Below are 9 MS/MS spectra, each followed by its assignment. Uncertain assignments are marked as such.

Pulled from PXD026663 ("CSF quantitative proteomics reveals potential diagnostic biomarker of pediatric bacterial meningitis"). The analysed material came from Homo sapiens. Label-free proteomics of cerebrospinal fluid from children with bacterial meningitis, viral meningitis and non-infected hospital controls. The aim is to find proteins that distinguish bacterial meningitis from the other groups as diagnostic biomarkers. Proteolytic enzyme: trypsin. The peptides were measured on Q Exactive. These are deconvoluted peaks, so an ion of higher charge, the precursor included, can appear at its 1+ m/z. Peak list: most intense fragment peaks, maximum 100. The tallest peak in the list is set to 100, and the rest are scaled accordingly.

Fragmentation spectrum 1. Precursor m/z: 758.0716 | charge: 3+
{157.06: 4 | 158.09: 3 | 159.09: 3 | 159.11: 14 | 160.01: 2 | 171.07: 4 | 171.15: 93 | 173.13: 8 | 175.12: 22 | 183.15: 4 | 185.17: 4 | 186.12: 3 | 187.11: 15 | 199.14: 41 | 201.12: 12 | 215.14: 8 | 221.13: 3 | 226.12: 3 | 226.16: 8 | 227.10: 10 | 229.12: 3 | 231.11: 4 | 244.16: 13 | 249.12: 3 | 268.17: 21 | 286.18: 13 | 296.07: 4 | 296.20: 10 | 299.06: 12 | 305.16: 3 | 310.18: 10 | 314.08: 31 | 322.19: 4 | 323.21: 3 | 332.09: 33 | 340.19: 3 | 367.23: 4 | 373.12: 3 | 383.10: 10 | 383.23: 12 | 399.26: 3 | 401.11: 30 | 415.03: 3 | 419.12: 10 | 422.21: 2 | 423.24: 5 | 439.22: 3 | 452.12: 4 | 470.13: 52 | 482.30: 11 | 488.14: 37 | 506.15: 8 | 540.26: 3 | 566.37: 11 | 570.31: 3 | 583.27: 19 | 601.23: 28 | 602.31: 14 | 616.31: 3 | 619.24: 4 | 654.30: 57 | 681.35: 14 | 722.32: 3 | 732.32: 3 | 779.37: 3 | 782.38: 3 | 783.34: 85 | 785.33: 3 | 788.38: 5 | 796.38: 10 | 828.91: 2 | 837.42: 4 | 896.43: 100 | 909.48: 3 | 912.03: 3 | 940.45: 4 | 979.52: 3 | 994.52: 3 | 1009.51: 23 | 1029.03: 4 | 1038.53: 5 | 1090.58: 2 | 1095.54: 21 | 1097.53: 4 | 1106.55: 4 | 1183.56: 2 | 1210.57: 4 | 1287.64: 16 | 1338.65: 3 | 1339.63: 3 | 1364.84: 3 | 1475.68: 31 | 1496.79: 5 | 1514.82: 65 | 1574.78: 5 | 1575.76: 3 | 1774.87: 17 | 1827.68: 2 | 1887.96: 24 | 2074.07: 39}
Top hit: VVSVLTVVHQDWLNGK(cm)EYK (0.70)
Interpreted peaks: 159.09 [immonium W] | 171.15 [a2] | 199.14 [b2] | 268.17 [b3-H2O] | 286.18 [b3] | 310.18 [y2] | 367.23 [b4-H2O] | 399.26 [int(VSVL)] | 439.22 [y3] | 779.37 [y12-NH3^2] | 796.38 [y6] | 828.91 [y13-NH3^2] | 837.42 [y13^2] | 909.48 [y7] | 1029.03 [y17-NH3^2] | 1095.54 [y8] | 1210.57 [y9] | 1338.65 [y10] | 1475.68 [y11] | 1774.87 [y14] | 1887.96 [y15] | 2074.07 [y17]

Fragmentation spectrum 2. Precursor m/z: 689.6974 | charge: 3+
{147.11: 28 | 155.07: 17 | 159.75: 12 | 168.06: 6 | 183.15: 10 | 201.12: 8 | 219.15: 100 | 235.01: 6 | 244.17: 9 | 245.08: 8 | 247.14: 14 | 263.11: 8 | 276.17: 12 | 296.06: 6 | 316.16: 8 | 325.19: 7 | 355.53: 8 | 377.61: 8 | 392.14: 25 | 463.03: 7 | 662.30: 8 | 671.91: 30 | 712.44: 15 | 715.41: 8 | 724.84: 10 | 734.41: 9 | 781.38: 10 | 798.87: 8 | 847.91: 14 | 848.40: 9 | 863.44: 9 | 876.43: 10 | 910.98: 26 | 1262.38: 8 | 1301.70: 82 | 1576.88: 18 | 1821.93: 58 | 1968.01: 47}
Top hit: VFDEFKPLVEEPQNLIK with a sodium ion in place of a proton (+21.982 Da) (unlocalised) (0.90)
Protein's organism: Homo sapiens
Interpreted peaks: 147.11 [y1] | 219.15 [a2] | 244.17 [y4^2] | 245.08 [int(DE)] | 247.14 [b2] | 263.11 [int(FD)] | 276.17 [int(FK)] | 712.44 [y6] | 715.41 [y12^2] | 847.91 [b14^2] | 863.44 [b7] | 910.98 [y15^2] | 1301.70 [y11] | 1576.88 [y13] | 1968.01 [y16]

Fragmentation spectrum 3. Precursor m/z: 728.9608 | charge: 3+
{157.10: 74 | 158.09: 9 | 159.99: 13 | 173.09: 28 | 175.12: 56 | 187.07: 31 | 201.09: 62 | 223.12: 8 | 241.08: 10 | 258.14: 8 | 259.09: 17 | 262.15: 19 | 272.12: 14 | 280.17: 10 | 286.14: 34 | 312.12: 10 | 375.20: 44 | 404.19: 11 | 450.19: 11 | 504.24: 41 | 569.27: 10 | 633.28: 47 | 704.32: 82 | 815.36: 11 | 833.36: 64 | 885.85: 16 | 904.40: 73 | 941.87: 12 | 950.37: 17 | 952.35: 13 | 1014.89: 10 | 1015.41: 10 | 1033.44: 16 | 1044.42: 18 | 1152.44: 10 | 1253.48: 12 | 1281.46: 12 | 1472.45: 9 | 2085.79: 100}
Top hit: VGEEDEEAAEAEAEAEEAER, carrying a sodium ion in place of a proton (+21.982 Da) at an undetermined site (0.90)
Protein's organism: Homo sapiens
Interpreted peaks: 157.10 [b2] | 158.09 [y1-NH3] | 173.09 [int(EA-CO)] | 175.12 [y1] | 187.07 [int(GE)] | 201.09 [int(EA)] | 241.08 [int(EE-H2O)] | 258.14 [a3] | 259.09 [int(EE)] | 272.12 [int(EAA)] | 286.14 [b3] | 375.20 [y3] | 504.24 [y4] | 633.28 [y5] | 704.32 [y6] | 815.36 [y7-H2O] | 833.36 [y7] | 885.85 [y16^2] | 904.40 [y8] | 950.37 [y17^2] | 952.35 [b9] | 1014.89 [y18^2] | 1033.44 [y9] | 1253.48 [a12] | 1281.46 [b12] | 2085.79 [y19]

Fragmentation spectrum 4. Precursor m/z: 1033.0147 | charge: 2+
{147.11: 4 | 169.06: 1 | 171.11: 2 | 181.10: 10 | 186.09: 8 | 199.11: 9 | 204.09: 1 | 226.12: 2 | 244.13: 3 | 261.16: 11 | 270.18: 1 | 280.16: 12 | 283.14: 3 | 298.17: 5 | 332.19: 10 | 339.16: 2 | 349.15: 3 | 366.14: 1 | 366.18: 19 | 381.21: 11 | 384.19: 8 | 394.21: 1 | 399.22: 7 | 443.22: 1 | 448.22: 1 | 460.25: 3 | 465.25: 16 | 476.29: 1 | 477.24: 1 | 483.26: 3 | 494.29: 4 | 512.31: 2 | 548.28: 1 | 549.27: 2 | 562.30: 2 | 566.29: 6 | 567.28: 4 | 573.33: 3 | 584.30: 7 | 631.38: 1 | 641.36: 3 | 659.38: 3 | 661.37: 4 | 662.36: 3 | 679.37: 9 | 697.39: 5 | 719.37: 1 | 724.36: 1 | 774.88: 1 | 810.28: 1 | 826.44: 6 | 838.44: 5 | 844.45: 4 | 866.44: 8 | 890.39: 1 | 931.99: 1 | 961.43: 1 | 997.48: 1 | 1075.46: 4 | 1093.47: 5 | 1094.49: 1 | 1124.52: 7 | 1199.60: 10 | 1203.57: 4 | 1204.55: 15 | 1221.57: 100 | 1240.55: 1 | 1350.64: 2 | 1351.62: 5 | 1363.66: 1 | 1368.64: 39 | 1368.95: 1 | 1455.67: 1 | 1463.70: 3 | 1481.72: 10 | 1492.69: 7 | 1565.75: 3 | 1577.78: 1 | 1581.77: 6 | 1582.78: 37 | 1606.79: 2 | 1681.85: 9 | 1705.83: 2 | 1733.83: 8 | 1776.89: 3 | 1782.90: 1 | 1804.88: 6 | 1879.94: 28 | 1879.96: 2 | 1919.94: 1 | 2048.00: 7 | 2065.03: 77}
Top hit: ANPTVTLFPPSSEELQANK with a sodium ion in place of a proton (+21.982 Da); the site is not settled (0.90)
Interpreted peaks: 147.11 [y1] | 169.06 [b2-NH3] | 171.11 [int(PT-CO)] | 181.10 [int(PT-H2O)] | 186.09 [b2] | 199.11 [int(PT)] | 244.13 [y2-NH3] | 261.16 [y2] | 280.16 [int(PTV-H2O)] | 283.14 [b3] | 298.17 [int(PTV)] | 332.19 [y3] | 366.18 [b4-H2O] | 384.19 [b4] | 399.22 [int(PTVT)] | 443.22 [y4-NH3] | 460.25 [y4] | 465.25 [b5-H2O] | 483.26 [b5] | 512.31 [int(PTVTL)] | 566.29 [b6-H2O] | 567.28 [b6-NH3] | 573.33 [y5] | 584.30 [b6] | 659.38 [int(PTVTLF)] | 679.37 [b7-H2O] | 697.39 [b7] | 724.36 [y6] | 826.44 [b8-H2O] | 844.45 [b8] | 1124.52 [y10] | 1203.57 [y11-H2O] | 1204.55 [y11-NH3] | 1221.57 [y11] | 1350.64 [y12-H2O] | 1351.62 [y12-NH3] | 1368.64 [y12] | 1463.70 [y13-H2O] | 1481.72 [y13] | 1492.69 [b14] | 1565.75 [y14-NH3] | 1582.78 [y14] | 1681.85 [y15] | 1705.83 [a16] | 1733.83 [b16] | 1776.89 [a17] | 1782.90 [y16] | 1804.88 [b17] | 1879.94 [y17] | 2065.03 [prec]

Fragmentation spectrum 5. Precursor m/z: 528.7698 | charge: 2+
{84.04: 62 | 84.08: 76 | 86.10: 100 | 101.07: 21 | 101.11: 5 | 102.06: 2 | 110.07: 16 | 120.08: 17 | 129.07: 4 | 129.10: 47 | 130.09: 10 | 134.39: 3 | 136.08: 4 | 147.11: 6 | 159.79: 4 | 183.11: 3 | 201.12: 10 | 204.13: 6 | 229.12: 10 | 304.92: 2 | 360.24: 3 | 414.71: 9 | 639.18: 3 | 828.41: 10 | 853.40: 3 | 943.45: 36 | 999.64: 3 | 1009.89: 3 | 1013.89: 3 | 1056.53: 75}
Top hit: LDELRD(-h2o)EGK (0.45); alternatively LDE(-h2o)LRDEGK (0.25); alternatively LDELRDE(-h2o)GK (0.20)
Protein's organism: Homo sapiens
Interpreted peaks (best match): 84.04 [immonium E-H2O] | 84.08 [immonium K-NH3] | 86.10 [immonium L/I] | 101.11 [immonium K] | 102.06 [immonium E] | 129.10 [y1-H2O] | 130.09 [y1-NH3] | 147.11 [y1] | 201.12 [a2] | 204.13 [y2] | 229.12 [b2] | 414.71 [y7^2] | 828.41 [y7] | 853.40 [b7] | 943.45 [y8] | 1056.53 [prec]

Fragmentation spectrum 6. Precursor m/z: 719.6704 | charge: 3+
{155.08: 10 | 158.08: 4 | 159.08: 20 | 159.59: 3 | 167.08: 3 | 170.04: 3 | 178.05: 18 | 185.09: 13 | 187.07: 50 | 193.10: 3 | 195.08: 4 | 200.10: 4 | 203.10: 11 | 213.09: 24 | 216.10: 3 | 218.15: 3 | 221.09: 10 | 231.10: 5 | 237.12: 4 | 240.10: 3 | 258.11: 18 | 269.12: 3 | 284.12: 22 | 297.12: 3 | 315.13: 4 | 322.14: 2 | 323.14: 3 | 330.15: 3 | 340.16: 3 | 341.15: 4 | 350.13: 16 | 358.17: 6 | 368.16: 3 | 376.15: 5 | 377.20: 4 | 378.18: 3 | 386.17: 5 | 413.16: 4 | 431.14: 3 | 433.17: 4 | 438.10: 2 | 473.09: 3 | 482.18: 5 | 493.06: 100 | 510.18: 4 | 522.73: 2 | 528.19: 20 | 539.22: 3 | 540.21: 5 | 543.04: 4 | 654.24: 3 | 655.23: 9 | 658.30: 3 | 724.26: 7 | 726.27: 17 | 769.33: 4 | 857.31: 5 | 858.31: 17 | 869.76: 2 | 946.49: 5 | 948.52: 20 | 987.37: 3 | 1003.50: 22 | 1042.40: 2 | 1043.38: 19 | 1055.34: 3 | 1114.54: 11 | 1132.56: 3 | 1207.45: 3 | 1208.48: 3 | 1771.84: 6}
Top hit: GEAGAPGEEDIQGPTK(cam)ADTEK (0.25); alternatively GEAGAPGEEDIQGPTKAD(cam)TEK (0.10)
Interpreted peaks (best match): 159.08 [a2] | 187.07 [b2] | 200.10 [int(AGA)] | 240.10 [b3-H2O] | 258.11 [b3] | 284.12 [int(PGE)] | 297.12 [b4-H2O] | 315.13 [b4] | 368.16 [b5-H2O] | 377.20 [y3] | 386.17 [b5] | 431.14 [int(GEED)] | 528.19 [int(PGEED)] | 1003.50 [y9] | 1114.54 [y10-NH3] | 1771.84 [y16]

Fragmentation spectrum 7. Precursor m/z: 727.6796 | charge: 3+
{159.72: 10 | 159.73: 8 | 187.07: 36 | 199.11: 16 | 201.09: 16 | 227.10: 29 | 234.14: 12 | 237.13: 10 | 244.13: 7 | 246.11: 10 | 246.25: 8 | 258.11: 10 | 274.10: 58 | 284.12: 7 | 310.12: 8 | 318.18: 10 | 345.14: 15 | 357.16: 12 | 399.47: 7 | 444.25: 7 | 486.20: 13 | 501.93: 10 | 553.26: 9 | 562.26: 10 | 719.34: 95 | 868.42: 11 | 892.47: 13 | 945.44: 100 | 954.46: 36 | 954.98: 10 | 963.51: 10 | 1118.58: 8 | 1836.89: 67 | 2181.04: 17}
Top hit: SGEATD(-h2o)GARPQALPEPMQESK (0.35)
Interpreted peaks: 187.07 [int(GE)] | 199.11 [int(PE-CO)] | 201.09 [int(EA)] | 227.10 [int(PE)] | 234.14 [y2] | 246.11 [a3] | 258.11 [int(QE)] | 274.10 [b3] | 345.14 [b4] | 357.16 [int(PMQ)] | 486.20 [int(EPMQ)] | 562.26 [b12^2] | 719.34 [y6] | 868.42 [y16^2] | 945.44 [y8] | 954.46 [y18^2] | 1836.89 [y17]

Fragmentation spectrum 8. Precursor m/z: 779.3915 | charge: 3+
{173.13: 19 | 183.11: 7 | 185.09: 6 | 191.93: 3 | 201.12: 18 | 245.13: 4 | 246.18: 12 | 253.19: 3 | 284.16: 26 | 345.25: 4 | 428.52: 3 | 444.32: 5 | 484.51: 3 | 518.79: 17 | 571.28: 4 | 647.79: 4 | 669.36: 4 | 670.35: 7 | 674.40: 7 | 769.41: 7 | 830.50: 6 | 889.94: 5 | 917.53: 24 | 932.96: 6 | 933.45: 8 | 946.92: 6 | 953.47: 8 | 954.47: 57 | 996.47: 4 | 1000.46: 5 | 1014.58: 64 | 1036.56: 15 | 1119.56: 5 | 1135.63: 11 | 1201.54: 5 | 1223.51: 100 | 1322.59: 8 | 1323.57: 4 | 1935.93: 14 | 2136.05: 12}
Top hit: VTTVASHTSDSDVPSGVTEVVVK plus a sodium ion in place of a proton (+21.982 Da), site not determined (0.90)
Protein's organism: Homo sapiens
Interpreted peaks: 173.13 [y3^2] | 183.11 [b2-H2O] | 185.09 [int(PS)] | 201.12 [b2] | 246.18 [y2] | 284.16 [b3-H2O] | 345.25 [y3] | 444.32 [y4] | 571.28 [int(PSGVTE)] | 674.40 [y6] | 830.50 [y8] | 917.53 [y9] | 932.96 [y18^2] | 933.45 [y18^2 M+1] | 946.92 [b19^2] | 996.47 [b20^2] | 1014.58 [y10] | 1223.51 [b12] | 1322.59 [b13] | 1935.93 [y19] | 2136.05 [y21]

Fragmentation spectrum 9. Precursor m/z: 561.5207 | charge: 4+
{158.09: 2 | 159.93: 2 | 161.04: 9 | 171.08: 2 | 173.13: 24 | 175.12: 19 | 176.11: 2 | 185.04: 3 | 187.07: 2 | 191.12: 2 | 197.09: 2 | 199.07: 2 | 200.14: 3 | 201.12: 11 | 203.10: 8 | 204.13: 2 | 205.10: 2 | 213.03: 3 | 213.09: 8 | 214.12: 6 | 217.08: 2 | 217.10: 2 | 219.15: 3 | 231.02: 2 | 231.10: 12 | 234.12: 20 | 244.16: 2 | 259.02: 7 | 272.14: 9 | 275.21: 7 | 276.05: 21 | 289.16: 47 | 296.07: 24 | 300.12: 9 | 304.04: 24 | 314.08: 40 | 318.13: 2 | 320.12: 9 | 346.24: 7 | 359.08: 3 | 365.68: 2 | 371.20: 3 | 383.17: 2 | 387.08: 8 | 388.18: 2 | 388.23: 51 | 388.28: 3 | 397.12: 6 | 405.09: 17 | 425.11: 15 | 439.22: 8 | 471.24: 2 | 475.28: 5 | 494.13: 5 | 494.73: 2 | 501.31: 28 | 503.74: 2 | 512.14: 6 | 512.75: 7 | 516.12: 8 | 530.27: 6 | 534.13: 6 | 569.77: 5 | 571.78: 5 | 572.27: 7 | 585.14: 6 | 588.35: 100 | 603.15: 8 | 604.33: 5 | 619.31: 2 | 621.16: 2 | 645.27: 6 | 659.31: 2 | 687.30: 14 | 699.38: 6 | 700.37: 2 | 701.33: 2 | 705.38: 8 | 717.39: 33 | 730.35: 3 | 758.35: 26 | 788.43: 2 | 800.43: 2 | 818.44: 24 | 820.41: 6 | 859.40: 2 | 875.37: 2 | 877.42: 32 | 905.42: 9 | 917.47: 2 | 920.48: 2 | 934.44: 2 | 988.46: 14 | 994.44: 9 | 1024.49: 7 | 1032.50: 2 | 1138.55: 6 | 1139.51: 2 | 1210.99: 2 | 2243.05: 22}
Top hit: (cam)-LYHSEAFTVNFGDTEEAKK (0.35); alternatively LYH(cam)SEAFTVNFGDTEEAKK (0.35)
Interpreted peaks (best match): 275.21 [y2] | 346.24 [y3] | 439.22 [y8^2] | 471.24 [b3] | 475.28 [y4] | 494.73 [b8-H2O^2] | 503.74 [b8^2] | 512.75 [y9^2] | 569.77 [y10^2] | 604.33 [y5] | 619.31 [y11^2] | 659.31 [a5] | 687.30 [b5] | 705.38 [y6] | 758.35 [b6] | 820.41 [y7] | 859.40 [y8-H2O] | 877.42 [y8] | 905.42 [b7] | 988.46 [b8-H2O] | 1024.49 [y9] | 1138.55 [y10] | 2243.05 [prec]